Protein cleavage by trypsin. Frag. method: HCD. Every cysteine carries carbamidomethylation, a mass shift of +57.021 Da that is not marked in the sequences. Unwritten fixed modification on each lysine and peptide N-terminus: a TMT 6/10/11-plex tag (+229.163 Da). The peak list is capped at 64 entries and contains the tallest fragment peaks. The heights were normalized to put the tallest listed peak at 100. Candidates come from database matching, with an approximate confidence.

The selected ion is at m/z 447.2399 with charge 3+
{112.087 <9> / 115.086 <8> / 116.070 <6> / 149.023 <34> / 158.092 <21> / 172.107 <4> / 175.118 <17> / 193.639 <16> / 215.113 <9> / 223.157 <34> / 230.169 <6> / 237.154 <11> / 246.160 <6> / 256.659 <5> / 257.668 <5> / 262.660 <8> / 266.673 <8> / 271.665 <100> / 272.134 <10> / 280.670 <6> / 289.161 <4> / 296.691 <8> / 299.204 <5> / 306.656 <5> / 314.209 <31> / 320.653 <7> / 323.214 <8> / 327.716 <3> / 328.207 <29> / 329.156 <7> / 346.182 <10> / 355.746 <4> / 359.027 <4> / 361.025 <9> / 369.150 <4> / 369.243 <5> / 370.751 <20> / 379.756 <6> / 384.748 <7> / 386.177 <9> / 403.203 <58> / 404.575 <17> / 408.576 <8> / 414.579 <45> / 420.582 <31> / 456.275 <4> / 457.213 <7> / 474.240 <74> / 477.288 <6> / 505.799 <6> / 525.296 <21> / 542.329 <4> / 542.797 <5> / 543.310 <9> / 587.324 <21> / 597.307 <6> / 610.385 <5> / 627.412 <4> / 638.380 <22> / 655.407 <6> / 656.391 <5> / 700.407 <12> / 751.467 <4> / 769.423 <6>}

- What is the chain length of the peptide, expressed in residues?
  Residues: 11.

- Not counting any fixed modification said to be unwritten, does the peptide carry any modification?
  Yes, specifically phosphorylation on S3.

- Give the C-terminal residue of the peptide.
  Arginine (R).

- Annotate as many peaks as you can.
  [(175.118, "y1"), (289.161, "y3"), (346.182, "y4"), (403.203, "y5"), (474.240, "y6"), (587.324, "y7"), (700.407, "y8"), (193.639, "b1(2+)"), (237.154, "b2(2+)"), (320.653, "b3(2+)"), (158.092, "y1-NH3"), (215.113, "y2-NH3"), (272.134, "y3-NH3"), (329.156, "y4-NH3"), (386.177, "y5-NH3"), (457.213, "y6-NH3"), (769.423, "y9-H3PO4"), (456.275, "b2-NH3"), (271.665, "b3-H3PO4(2+)"), (655.407, "b4-H3PO4"), (328.207, "b4-H3PO4(2+)"), (384.748, "b5-H3PO4(2+)"), (477.288, "b8-H3PO4(2+)"), (505.799, "b9-H3PO4(2+)"), (414.579, "precursor-H3PO4(3+)"), (112.087, "immonium R-NH3"), (230.169, "intact tag")]

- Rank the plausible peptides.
  RSS(+79.97)LLAGGGGR
Probability: 98%
Other candidates: nothing close